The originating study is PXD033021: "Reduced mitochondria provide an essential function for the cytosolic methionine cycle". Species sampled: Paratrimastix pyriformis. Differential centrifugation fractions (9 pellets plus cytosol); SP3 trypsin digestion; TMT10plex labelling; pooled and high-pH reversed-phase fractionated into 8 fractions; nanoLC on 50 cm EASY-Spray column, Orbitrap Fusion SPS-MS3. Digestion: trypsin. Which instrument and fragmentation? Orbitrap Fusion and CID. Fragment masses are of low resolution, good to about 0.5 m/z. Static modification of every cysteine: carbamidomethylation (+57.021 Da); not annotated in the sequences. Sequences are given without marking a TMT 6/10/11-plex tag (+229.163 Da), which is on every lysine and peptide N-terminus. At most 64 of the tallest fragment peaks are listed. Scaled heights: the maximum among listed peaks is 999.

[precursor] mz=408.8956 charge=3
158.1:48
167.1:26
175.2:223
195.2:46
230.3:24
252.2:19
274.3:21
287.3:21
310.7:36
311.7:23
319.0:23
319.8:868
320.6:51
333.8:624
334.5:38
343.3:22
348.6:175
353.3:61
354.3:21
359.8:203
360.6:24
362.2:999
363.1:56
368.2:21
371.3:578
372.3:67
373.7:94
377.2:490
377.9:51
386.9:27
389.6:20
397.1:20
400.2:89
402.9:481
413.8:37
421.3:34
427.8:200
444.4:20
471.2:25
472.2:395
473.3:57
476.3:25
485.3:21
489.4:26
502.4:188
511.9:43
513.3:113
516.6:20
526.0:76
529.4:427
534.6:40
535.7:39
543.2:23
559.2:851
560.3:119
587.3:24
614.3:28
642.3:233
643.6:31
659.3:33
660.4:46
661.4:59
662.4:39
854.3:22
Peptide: LEGHGMPVR (99%)
Modifications: only the fixed ones | Chemical formula: C50[13C]4H90N15[15N]O14S | Precursor mass error: +0.2 ppm | Explained intensity: 68% | Bonds covered: 8 of 8 | Protein: WD repeat protein 61 (PAPYR_2648, A0ABQ8UQR9) | Protein positions: 188-196 | Protein's organism: Paratrimastix pyriformis | Precursor neutral mass: 1223.665 Da
Peak labels:
158.1:48 unassigned
167.1:26 unassigned
175.2:223 y1
195.2:46 unassigned
230.3:24 unassigned
252.2:19 unassigned
274.3:21 y2
287.3:21 unassigned
310.7:36 unassigned
311.7:23 unassigned
319.0:23 unassigned
319.8:868 unassigned
320.6:51 unassigned
333.8:624 b4^2
334.5:38 unassigned
343.3:22 b1
348.6:175 y6^2
353.3:61 unassigned
354.3:21 unassigned
359.8:203 unassigned
360.6:24 unassigned
362.2:999 b5^2
363.1:56 unassigned
368.2:21 unassigned
371.3:578 y3
372.3:67 y3 iso1
373.7:94 unassigned
377.2:490 y7^2
377.9:51 unassigned
386.9:27 unassigned
389.6:20 unassigned
397.1:20 unassigned
400.2:89 unassigned
402.9:481 precursor-H2O^3
413.8:37 unassigned
421.3:34 unassigned
427.8:200 b6^2
444.4:20 a2
471.2:25 unassigned
472.2:395 b2
473.3:57 b2 iso1
476.3:25 b7^2
485.3:21 unassigned
489.4:26 unassigned
502.4:188 y4
511.9:43 unassigned
513.3:113 unassigned
516.6:20 unassigned
526.0:76 b8^2
529.4:427 b3
534.6:40 unassigned
535.7:39 unassigned
543.2:23 unassigned
559.2:851 y5
560.3:119 y5 iso1
587.3:24 unassigned
614.3:28 unassigned
642.3:233 unassigned
643.6:31 unassigned
659.3:33 unassigned
660.4:46 unassigned
661.4:59 unassigned
662.4:39 unassigned
854.3:22 unassigned